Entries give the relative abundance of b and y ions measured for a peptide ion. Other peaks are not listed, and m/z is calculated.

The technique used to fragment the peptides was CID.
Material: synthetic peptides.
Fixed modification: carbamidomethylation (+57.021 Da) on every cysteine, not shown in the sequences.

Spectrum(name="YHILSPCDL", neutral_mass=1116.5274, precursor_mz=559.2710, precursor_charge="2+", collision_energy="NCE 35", productMz=[247.129, 301.130, 356.195, 407.159, 414.214, 436.210, 493.724, 504.212, 527.298, 591.244, 614.330, 704.328, 711.382, 817.412, 871.413, 954.471, 986.440], RelativeIntensity=[16, 5, 1, 4, 11, 7, 100, 100, 58, 46, 84, 4, 2, 4, 36, 1, 21], ion=["y2", "b2", "b6²⁺", "y3", "b3", "b7²⁺", "b8²⁺", "y4", "b4", "y5", "b5", "y6", "b6", "y7", "b7", "y8", "b8"])

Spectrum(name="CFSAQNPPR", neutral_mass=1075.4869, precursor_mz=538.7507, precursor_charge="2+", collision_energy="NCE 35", productMz=[175.119, 242.137, 272.172, 306.167, 308.106, 369.224, 385.201, 395.138, 458.735, 466.175, 483.267, 594.234, 611.326, 682.363, 708.277, 769.395, 805.330, 902.383, 916.464], RelativeIntensity=[5, 1, 9, 1, 28, 89, 1, 16, 2, 6, 31, 13, 20, 22, 29, 100, 4, 3, 1], ion=["y1", "y4²⁺", "y2", "y5²⁺", "b2", "y3", "y7²⁺", "b3", "y8²⁺", "b4", "y4", "b5", "y5", "y6", "b6", "y7", "b7", "b8", "y8"])

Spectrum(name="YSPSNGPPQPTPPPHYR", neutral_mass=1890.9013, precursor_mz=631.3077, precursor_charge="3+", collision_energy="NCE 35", productMz=[238.124, 251.103, 286.651, 335.177, 338.182, 348.155, 383.703, 434.227, 435.187, 475.241, 482.754, 549.230, 572.294, 595.309, 606.252, 643.836, 669.347, 672.346, 703.305, 729.368, 766.399, 772.884, 800.357, 821.410, 859.402, 864.926, 867.447, 928.416, 964.500, 1025.469, 1092.558, 1126.516, 1189.611, 1286.664], RelativeIntensity=[1, 13, 1, 5, 2, 1, 54, 1, 3, 7, 20, 9, 7, 11, 9, 19, 8, 27, 2, 9, 61, 4, 3, 100, 3, 5, 2, 10, 15, 1, 1, 6, 1, 1], ion=["y3²⁺", "b2", "y4²⁺", "y5²⁺", "y2", "b3", "y6²⁺", "y7²⁺", "b4", "y3", "y8²⁺", "b5", "y4", "y10²⁺", "b6", "y11²⁺", "y5", "y12²⁺", "b7", "y13²⁺", "y6", "y14²⁺", "b8", "y15²⁺", "b16²⁺", "y16²⁺", "y7", "b9", "y8", "b10", "y9", "b11", "y10", "y11"])

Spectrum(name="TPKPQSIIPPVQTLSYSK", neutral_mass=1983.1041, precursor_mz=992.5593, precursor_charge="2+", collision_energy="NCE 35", productMz=[327.203, 397.208, 424.255, 481.787, 484.240, 530.313, 552.314, 560.306, 597.324, 616.848, 639.346, 673.390, 694.401, 698.372, 750.943, 752.430, 794.459, 826.430, 829.462, 865.514, 875.991, 893.509, 919.507, 925.499, 942.035, 962.567, 1022.552, 1059.620, 1119.604, 1158.688, 1232.688, 1286.747, 1345.773, 1387.794, 1432.805, 1500.878, 1560.863, 1587.911, 1657.916, 1750.974], RelativeIntensity=[3, 1, 1, 1, 2, 1, 1, 1, 1, 1, 2, 1, 1, 3, 1, 10, 1, 3, 6, 49, 1, 91, 2, 1, 3, 2, 3, 1, 100, 3, 22, 2, 4, 1, 5, 2, 1, 1, 23, 1], ion=["b3", "y3", "b4", "b9²⁺", "y4", "b10²⁺", "b5", "y10²⁺", "y5", "y11²⁺", "b6", "y12²⁺", "b13²⁺", "y6", "b14²⁺", "b7", "b15²⁺", "y7", "y15²⁺", "b8", "b16²⁺", "y16²⁺", "b17²⁺", "y8", "y17²⁺", "b9", "y9", "b10", "y10", "b11", "y11", "b12", "y12", "b13", "y13", "b14", "y14", "b15", "y15", "b16"])

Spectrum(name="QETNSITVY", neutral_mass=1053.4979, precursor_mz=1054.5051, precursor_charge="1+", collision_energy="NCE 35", productMz=[359.156, 382.197, 473.199, 495.281, 560.231, 582.313, 673.315, 696.356, 774.363, 797.404, 873.431, 926.447], RelativeIntensity=[4, 1, 8, 1, 3, 1, 33, 2, 16, 5, 100, 1], ion=["b3", "y3", "b4", "y4", "b5", "y5", "b6", "y6", "b7", "y7", "b8", "y8"])

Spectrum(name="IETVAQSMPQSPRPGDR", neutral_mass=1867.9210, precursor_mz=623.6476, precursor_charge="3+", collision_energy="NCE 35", productMz=[175.119, 243.134, 290.146, 344.182, 347.167, 349.191, 392.707, 443.250, 444.220, 456.736, 505.262, 514.287, 570.783, 600.321, 614.299, 642.346, 678.328, 697.374, 713.846, 729.378, 790.398, 847.912, 860.418, 912.465, 957.471, 1085.530, 1140.558, 1172.562], RelativeIntensity=[1, 14, 1, 7, 1, 3, 6, 7, 3, 2, 87, 9, 50, 4, 100, 7, 65, 3, 78, 7, 11, 1, 12, 1, 1, 1, 1, 1], ion=["y1", "b2", "y2", "b3", "y3", "y6²⁺", "y7²⁺", "b4", "y4", "y8²⁺", "y9²⁺", "b5", "y10²⁺", "y5", "y11²⁺", "b6", "y12²⁺", "y6", "y13²⁺", "b7", "b15²⁺", "b16²⁺", "b8", "y8", "b9", "b10", "y10", "b11"])